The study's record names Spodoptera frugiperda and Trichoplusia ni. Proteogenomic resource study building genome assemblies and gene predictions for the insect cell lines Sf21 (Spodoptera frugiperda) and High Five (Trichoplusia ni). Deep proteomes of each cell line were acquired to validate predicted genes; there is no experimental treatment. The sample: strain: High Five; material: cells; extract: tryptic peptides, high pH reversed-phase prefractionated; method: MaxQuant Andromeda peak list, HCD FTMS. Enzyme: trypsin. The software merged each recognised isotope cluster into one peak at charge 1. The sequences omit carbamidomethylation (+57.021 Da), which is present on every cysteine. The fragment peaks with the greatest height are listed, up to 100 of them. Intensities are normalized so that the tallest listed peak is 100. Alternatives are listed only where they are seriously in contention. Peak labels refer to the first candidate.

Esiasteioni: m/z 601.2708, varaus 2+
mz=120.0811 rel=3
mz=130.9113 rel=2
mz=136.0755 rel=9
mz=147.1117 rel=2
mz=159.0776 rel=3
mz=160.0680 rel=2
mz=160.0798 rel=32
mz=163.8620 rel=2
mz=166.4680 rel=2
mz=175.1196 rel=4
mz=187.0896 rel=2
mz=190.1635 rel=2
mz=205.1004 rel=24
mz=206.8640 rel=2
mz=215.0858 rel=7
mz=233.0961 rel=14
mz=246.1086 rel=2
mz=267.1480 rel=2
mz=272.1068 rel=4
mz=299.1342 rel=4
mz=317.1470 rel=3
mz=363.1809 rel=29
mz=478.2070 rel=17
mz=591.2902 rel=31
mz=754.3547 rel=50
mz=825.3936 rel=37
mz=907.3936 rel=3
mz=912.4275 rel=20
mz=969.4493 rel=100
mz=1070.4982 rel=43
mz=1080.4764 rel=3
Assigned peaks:
y_9 969.4493
y_6 754.3547
y_10 1070.4982
y_7 825.3936
y_5 591.2902
y_3 363.1809
a_2 205.1004
y_8 912.4275
y_4 478.2070
b_2 233.0961
Imm-Y 136.0755
b_2-H2O 215.0858
y_1 175.1196
b_3-H2O 272.1068
int(TG) 159.0776
int(TGSA) 317.1470
int(TGS) 246.1086
Putative peptide: MTGSAYIDMGR 99%
Modifications: none
Chemical formula: C49H80N14O17S2
Theoretical neutral mass: 1200.5267 Da
Precursor neutral mass: 1200.527 Da
Order taken from the database: M9-G10